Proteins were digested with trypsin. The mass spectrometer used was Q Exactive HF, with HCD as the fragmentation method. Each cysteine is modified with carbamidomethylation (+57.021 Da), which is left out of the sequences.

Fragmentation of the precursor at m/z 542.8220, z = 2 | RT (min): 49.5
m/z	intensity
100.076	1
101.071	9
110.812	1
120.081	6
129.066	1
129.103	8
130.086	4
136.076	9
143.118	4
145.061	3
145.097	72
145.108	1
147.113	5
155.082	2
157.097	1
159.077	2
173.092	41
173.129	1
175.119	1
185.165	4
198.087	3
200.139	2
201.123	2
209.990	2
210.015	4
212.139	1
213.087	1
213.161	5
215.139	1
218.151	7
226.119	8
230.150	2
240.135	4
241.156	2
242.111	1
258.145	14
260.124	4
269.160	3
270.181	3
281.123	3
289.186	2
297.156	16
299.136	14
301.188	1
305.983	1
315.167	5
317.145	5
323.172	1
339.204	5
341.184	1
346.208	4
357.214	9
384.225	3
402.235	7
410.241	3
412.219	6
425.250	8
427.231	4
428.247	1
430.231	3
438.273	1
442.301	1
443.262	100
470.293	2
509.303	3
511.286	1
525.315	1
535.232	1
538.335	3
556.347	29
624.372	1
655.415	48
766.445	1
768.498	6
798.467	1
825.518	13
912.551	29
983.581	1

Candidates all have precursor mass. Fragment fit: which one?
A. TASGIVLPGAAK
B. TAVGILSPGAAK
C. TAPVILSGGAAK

A, i.e. TASGIVLPGAAK.

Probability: 99%
Annotated peaks:
y1 147.113
y2 218.151
y3 289.186
y4 346.208
y5 443.262
y6 556.347
y7 655.415
y8 768.498
y9 825.518
y10 912.551
y11 983.581
b2 173.092
b3 260.124
b4 317.145
b5 430.231
y1-H2O 129.103
y1-NH3 130.086
y2-H2O 200.139
y2-NH3 201.123
b2-H2O 155.082
b3-H2O 242.111
b4-H2O 299.136
b5-H2O 412.219
b6-H2O 511.286
b7-H2O 624.372
a2 145.097
a5 402.235
int(GA-CO) 101.071
int(GA) 129.066
int(SG) 145.061
int(AS) 159.077
int(IV-CO) 185.165
int(IV) 213.161
int(PGA) 226.119
int(SGI-H2O) 240.135
int(SGI) 258.145
int(GIV) 270.181
int(PGAA) 297.156
int(LPGA) 339.204
int(SGIV) 357.214